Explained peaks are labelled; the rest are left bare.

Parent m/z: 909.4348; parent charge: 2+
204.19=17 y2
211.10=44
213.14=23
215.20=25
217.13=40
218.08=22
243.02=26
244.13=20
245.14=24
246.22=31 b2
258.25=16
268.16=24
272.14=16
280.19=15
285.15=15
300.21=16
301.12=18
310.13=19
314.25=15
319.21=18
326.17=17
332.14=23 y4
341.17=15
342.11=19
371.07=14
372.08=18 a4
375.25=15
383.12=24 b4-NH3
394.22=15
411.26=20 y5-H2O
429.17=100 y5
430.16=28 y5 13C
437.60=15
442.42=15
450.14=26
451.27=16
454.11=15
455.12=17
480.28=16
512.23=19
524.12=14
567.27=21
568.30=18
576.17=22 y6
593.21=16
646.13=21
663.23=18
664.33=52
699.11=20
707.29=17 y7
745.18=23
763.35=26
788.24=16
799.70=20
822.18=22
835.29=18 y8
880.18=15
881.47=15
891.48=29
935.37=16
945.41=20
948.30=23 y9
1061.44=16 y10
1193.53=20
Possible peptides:
  NMGPLDELLQMM(+15.99)PGAGK | 85%
  NMGPLDELLQM(+15.99)MPGAGK | 10%
The doubt is over which residue is modified.
Modified residues: oxidation on M12
Molecular formula: C76H128N20O25S3
Error: +1.6 ppm
Intensity explained: 26%
Backbone bonds with an ion: 9 of 16
Observed mass: 1816.855 Da

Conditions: Taxon: Bacillus subtilis subsp. subtilis NCIB 3610 = ATCC 6051 = DSM 10. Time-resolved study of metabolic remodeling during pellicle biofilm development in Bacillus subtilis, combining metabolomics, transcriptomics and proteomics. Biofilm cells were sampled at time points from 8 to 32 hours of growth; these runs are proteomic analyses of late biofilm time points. The sample: strain: NCIB 3610; material: pellicle biofilm cells; time: 28 h. The proteins had been digested by trypsin. Fragmentation method: HCD. Fragment m/z values are accurate only to about 0.5.